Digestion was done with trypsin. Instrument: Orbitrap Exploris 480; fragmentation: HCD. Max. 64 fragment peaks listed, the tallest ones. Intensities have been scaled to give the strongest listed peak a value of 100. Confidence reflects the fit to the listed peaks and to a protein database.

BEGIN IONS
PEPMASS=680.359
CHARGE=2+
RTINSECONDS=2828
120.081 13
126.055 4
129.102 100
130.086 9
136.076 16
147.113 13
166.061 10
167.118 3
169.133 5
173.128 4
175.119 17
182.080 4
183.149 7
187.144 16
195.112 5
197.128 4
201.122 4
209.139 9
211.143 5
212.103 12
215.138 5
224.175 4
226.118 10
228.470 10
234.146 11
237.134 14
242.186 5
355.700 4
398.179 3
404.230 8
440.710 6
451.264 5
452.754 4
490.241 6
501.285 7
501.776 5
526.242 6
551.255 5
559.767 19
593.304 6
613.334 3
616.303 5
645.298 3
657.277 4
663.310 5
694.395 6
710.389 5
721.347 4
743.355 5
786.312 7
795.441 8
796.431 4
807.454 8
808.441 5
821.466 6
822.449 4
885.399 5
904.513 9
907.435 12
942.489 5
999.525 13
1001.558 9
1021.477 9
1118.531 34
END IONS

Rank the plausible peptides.
KLPNWQMEVSK
Probability: 99%
Runners-up: none in contention

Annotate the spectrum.
y1-H2O+ 129.102
y9+ 1118.531
y9++ 559.767
y1+ 147.113
y7+ 907.435
y2+ 234.146
y1-NH3+ 130.086
y8+ 1021.477
int PNWQ 526.242
y5+ 593.304
b2+ 242.186
y9-NH3++ 551.255
y10++ 616.303
int PNWQM 657.277
b2-H2O+ 224.175
y6+ 721.347
int PNW 398.179

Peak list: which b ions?
b2.

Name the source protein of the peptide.
Krueppel-like factor 10 (KLF10, Q13118), residues 456 to 466.

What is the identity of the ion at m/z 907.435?
The annotation at m/z 907.435 is y7+, which stands for the last 7 residues (WQMEVSK), charge 1+.